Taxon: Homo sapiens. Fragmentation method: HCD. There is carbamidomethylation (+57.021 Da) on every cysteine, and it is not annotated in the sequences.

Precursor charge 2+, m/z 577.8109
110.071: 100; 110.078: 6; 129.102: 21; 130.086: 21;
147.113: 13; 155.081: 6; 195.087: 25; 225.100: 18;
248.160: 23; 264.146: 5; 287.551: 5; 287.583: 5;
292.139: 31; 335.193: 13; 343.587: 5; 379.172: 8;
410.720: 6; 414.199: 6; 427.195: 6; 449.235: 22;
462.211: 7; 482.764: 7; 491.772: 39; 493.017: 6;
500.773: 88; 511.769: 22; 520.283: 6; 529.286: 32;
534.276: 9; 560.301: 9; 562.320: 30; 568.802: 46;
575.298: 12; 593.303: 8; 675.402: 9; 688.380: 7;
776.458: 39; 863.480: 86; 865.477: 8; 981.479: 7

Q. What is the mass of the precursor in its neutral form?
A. 1153.607 Da, found by subtracting 1.00728 from the m/z and multiplying the difference by 2.

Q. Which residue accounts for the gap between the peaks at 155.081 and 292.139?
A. Taking the difference yields 137.058, in agreement with histidine (H), residue mass 137.059.

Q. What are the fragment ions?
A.
110.071 imm. H
129.102 y1-H2O
130.086 y1-NH3
147.113 y1
155.081 b2
195.087 int. GH
225.100 int. HS
248.160 y2
264.146 a3
292.139 b3
335.193 y3
379.172 b4
410.720 b8++
449.235 y4
462.211 b5-H2O
491.772 y9-H2O++
500.773 y9++
520.283 y10-H2O++
529.286 y10++
562.320 y5
568.802 p-H2O++
575.298 b6-H2O
593.303 b6
675.402 y6
688.380 b7-H2O
776.458 y7
863.480 y8

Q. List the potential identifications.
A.
1) PGHSTILNSTK: 0.99

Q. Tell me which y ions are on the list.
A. y1, y2, y3, y4, y5, y6, y7, y8, y9 and y10.

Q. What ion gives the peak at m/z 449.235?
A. The annotation at m/z 449.235 is y4, which stands for the last 4 residues (NSTK), charge 1+.

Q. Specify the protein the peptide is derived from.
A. Muscarinic acetylcholine receptor M3 (CHRM3, P20309), residues 372 to 382.